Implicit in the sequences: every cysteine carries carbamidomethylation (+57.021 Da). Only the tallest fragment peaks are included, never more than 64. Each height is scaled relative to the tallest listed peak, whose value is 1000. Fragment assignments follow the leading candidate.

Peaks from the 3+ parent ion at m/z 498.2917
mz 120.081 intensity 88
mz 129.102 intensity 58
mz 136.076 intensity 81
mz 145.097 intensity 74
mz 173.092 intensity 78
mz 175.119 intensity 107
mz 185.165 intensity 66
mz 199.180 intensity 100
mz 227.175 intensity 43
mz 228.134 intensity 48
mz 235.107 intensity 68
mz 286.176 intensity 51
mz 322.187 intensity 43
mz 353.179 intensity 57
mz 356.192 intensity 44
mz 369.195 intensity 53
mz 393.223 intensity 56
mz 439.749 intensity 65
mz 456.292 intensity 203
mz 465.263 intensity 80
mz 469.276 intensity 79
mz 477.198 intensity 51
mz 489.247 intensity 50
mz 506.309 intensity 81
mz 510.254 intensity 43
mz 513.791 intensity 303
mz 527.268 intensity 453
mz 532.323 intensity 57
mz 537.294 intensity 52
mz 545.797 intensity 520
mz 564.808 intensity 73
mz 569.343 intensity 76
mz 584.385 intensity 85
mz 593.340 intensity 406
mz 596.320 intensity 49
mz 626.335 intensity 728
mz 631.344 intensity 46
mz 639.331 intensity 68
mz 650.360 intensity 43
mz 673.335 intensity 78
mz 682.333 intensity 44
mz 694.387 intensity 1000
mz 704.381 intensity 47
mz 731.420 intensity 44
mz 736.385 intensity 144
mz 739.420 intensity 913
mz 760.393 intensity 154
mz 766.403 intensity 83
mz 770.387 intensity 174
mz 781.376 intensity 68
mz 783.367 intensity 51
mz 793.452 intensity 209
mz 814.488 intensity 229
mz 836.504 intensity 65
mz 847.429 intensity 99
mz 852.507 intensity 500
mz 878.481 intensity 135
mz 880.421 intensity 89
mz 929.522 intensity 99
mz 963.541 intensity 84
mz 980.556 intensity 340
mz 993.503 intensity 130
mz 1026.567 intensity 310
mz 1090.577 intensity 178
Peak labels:
  145.097 a2
  173.092 b2
  175.119 y1
  286.176 b3
  356.192 VQQ internal
  369.195 y3
  469.276 IVQQ internal
  527.268 y5
  626.335 y6
  739.420 y7
  852.507 y8
  963.541 y9-NH3
  980.556 y9
ID: TAIVQQIIVGTHGR - very high
Modifications: none
Elemental formula: C65H113N21O19
Calculated monoisotopic mass: 1491.8522 Da
Bonds covered: 9 of 13
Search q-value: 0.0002
Protein match: RNA helicase (PPAR00522_LOCUS22734, A0A7S0YU80)
Neutral mass: 1491.853 Da
Order not fixed by the main ion series: T1-A2, V4-Q5, G10-T11, H12-G13

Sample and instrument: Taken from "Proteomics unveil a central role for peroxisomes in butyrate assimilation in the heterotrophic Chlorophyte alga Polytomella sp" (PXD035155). The sample material stems from Polytomella sp. SAG 198.80. The study asks which metabolic pathways let the non-photosynthetic green alga Polytomella sp. assimilate butyrate, a volatile fatty acid found in dark fermentation effluents. Cells were grown on acetate or butyrate at 1 gC/L, sampled in exponential phase and compared by label-free quantitative proteomics, with three biological replicates per carbon source. The peptides come from proteins digested with trypsin. MS used: Q Exactive HF.